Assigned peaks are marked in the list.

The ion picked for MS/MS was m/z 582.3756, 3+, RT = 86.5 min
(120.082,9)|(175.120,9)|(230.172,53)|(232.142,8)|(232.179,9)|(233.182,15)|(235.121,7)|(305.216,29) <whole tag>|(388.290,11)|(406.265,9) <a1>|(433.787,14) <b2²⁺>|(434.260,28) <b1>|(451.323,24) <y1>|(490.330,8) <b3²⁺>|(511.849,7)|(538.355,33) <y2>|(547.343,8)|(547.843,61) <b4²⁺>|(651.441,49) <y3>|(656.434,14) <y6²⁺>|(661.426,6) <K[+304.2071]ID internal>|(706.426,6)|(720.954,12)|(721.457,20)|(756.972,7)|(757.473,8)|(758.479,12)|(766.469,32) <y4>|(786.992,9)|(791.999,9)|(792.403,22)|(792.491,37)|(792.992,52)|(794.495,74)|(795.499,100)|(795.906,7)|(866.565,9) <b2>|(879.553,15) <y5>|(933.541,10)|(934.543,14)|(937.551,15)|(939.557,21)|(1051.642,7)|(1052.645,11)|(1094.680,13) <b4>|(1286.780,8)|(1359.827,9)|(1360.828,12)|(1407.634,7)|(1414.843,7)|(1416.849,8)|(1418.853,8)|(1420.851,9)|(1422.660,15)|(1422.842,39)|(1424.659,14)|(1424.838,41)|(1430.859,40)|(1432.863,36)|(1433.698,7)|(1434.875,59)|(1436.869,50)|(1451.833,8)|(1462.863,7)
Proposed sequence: [+304.2071]-EK[+304.2071]IDISK[+304.2071], probability 0.99
Mods: a TMTpro tag on the N-terminus, a TMTpro tag on K2 and a TMTpro tag on K7
Formula: C60[13C]21H140N12[15N]6O22
Precursor mass error: +7.6 ppm
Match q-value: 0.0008
Protein: Acetoacetyl-CoA synthetase (Aacs, Q9D2R0)
Observed mass: 1744.105 Da

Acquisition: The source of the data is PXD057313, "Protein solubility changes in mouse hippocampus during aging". Source species: Mus musculus. Experimental condition: run type: fraction series; material: hippocampus; fraction: 6. Peptides were generated by digestion with trypsin. Note that the data were acquired on Orbitrap Exploris 480 with HCD fragmentation.